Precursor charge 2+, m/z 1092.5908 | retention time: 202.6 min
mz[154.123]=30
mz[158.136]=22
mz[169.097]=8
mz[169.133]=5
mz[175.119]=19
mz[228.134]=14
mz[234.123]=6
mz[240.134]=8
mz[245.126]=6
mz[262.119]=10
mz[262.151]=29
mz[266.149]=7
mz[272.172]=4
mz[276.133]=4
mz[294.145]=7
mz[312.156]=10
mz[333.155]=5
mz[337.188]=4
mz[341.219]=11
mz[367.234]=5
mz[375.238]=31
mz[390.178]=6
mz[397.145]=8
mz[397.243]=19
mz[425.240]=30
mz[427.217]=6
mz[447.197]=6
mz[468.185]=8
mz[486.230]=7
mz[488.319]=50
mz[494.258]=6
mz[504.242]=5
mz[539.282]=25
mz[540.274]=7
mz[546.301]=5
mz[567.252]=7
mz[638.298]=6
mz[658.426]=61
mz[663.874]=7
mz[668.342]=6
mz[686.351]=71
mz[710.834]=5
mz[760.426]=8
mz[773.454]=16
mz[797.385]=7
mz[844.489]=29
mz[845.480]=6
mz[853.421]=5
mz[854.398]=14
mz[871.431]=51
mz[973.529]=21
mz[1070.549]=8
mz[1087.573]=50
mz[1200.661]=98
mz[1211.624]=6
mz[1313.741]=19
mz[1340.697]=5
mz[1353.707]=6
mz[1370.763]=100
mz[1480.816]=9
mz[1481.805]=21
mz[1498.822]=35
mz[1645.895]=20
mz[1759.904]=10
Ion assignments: {"y1 +R": 175.119, "y2 +S": 262.151, "y3 +I": 375.238, "y4 +I": 488.319, "y6 +GI": 658.426, "y7 +D": 773.454, "y8 +A": 844.489, "y9 +E": 973.529, "y10 +N": 1087.573, "y11 +L": 1200.661, "y12 +I": 1313.741, "y13 +G": 1370.763, "y14 +Q": 1498.822, "y15 +F": 1645.895, "b3 +(-17.03)-QSL": 312.156, "b4 +L": 425.240, "b5 +N": 539.282, "b6 +F": 686.351, "b8 +QG": 871.431, "b12": 1340.697, "y2-NH3": 245.126, "y10-NH3": 1070.549, "y14-H2O": 1480.816, "y14-NH3": 1481.805, "b3-H2O": 294.145, "b6-H2O": 668.342, "b7-NH3": 797.385, "b8-H2O": 853.421, "b8-NH3": 854.398, "a4": 397.243, "LN internal": 228.134, "NF-CO internal": 234.123, "NF internal": 262.119, "FQ internal": 276.133, "FQG internal": 333.155, "LLN internal": 341.219, "NFQ internal": 390.178, "NFQG internal": 447.197}
Sequences that fit:
1) (-17.03)-QSLLNFQGILNEADGIIISR (confidence 99%)
Chemical formula: C97H158N26O31
Calculated mass: 2183.1586 Da
Error: +3.9 ppm
Intensity explained: 82%
Bond coverage: 16 of 19
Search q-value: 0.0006
Protein's organism: Chlamydomonas reinhardtii

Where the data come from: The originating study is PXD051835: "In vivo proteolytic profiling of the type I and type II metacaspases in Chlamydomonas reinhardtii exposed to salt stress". This sample is of Chlamydomonas reinhardtii origin. The sample: material: cells; extract: N-terminal peptides enriched by strong cation exchange; mix: wild type (light label) and metacaspase mutant (heavy label). Enzymatic digestion was performed using trypsin. Instrument and fragmentation method: Q Exactive HF, HCD.